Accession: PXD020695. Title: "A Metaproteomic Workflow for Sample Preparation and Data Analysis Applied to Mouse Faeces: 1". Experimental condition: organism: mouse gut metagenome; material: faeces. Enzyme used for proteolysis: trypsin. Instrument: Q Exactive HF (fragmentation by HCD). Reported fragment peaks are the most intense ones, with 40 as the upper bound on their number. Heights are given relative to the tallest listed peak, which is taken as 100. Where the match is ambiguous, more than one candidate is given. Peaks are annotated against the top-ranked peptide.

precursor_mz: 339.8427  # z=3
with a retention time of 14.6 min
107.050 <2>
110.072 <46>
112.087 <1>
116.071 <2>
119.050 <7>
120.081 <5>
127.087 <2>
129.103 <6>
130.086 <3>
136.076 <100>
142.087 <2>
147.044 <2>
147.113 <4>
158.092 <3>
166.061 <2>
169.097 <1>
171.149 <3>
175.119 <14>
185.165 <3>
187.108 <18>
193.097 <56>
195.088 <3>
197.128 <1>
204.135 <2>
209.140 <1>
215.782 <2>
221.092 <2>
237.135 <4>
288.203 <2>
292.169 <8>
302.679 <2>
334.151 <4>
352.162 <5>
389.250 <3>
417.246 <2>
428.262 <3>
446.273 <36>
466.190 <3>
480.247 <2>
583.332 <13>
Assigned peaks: 175.119 is y1+ +R; 288.203 is y2+ +I; 389.250 is y3+ +T; 446.273 is y4+ +G; 583.332 is y5+ +H; 292.169 is y5++; 221.092 is b2+ +GY; 158.092 is y1-NH3+; 428.262 is y4-H2O+; 193.097 is a2+; 195.088 is int. HG; 209.140 is int. VH-CO; 237.135 is int. VH; 352.162 is int. DVH; 110.072 is immonium H; 112.087 is immonium R-NH3; 136.076 is immonium Y
Candidates, best first:
1. GYDVHGTIR - 0.99
Calculated mass: 1016.5039 Da
Explained intensity: 79%
Bond coverage: 6 of 8
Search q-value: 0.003
Observed mass: 1016.506 Da